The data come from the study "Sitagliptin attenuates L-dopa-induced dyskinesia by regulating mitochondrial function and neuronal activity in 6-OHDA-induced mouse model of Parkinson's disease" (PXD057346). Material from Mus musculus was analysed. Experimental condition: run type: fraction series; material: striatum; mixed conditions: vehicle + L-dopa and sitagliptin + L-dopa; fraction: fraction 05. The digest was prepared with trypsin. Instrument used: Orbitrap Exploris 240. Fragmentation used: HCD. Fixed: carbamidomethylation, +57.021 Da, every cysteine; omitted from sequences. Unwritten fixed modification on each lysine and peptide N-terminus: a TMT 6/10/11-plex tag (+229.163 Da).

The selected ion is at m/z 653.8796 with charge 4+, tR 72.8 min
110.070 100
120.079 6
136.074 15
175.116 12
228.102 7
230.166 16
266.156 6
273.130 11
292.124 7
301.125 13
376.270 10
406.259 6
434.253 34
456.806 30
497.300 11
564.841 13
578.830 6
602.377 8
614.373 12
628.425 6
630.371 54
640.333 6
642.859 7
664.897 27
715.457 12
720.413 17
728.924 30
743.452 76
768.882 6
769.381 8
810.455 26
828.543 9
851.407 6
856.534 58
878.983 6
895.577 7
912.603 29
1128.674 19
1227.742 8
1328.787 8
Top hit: GFPVLLHYQTVSEPAVIKR
Certainty: confident, 99%
Precursor mass error: -13.9 ppm
Backbone bonds with an ion: 11 of 18
Protein's organism: Mus musculus
Neutral mass: 2611.489 Da
Order not shown by the fragments: G1-F2, P3-V4, S12-E13, P14-K18
Fragment annotation: {"immonium H": 110.070, "immonium F": 120.079, "immonium Y": 136.074, "y1": 175.116, "tag ion": 230.166, "int HY-CO": 273.130, "int YQ": 292.124, "int HY": 301.125, "a2": 406.259, "b2": 434.253, "y6++": 456.806, "b7++": 497.300, "y8++": 564.841, "b8++": 578.830, "a4": 602.377, "y9++": 614.373, "y3-NH3": 628.425, "b4": 630.371, "b9++": 642.859, "y10++": 664.897, "a5": 715.457, "y11-NH3++": 720.413, "y11++": 728.924, "b5": 743.452, "y12++": 810.455, "a6": 828.543, "b6": 856.534, "y13++": 878.983, "y6-NH3": 895.577, "y6": 912.603, "y8": 1128.674, "y9": 1227.742, "y10": 1328.787}